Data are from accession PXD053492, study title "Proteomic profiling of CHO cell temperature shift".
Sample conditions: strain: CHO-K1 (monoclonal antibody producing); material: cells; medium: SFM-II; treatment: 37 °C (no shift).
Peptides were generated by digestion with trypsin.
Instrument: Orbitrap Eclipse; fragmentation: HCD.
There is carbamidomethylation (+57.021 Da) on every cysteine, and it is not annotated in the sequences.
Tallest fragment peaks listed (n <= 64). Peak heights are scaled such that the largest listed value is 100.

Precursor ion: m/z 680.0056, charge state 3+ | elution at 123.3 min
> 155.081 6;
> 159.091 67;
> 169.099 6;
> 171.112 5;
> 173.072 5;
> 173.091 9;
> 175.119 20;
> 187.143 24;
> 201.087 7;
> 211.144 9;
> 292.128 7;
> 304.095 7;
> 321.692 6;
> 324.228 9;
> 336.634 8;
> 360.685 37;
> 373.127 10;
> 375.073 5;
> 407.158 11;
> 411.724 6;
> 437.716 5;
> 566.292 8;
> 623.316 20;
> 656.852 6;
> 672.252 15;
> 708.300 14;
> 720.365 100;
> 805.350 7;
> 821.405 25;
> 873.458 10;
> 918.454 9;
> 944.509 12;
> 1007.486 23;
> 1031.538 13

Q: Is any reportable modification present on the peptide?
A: Nope.

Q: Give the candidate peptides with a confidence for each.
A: AVYQDMPLIWTPGYLDR (99%)

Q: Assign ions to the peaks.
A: 175.119 y(1); 566.292 y(4); 623.316 y(5); 720.365 y(6); 360.685 y(6)++; 821.405 y(7); 1007.486 y(8); 171.112 b(2); 708.300 b(6); 805.350 b(7); 918.454 b(8); 1031.538 b(9); 656.852 y(11)-H2O++; 155.081 internal PG; 211.144 internal PL; 292.128 internal YQ; 324.228 internal PLI; 407.158 internal YQD; 159.091 imm W